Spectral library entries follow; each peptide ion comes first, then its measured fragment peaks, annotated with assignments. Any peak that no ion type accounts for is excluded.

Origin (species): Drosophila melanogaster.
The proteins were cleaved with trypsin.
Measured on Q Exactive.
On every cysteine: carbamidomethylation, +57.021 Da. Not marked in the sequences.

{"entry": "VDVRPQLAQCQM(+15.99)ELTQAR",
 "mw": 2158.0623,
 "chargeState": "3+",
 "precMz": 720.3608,
 "ions": {"101.071": [322, "imm(Q)"], "133.043": [424, "imm(C(cam))"], "175.119": [548, "y1"], "200.104": [113, "internal AQ"], "226.119": [198, "internal PQ"], "246.156": [162, "y2"], "289.098": [174, "internal QC"], "374.213": [176, "y3"], "404.738": [142, "b7²⁺"], "470.274": [218, "b4"], "475.261": [1000, "y4"], "575.289": [142, "b10-H2O²⁺"], "588.347": [723, "y5"], "695.384": [184, "b6"], "717.385": [830, "y6"], "808.465": [478, "b7"], "864.423": [545, "y7"], "879.505": [879, "b8"], "1007.561": [918, "b9"]}}
Certainty: firm, 99%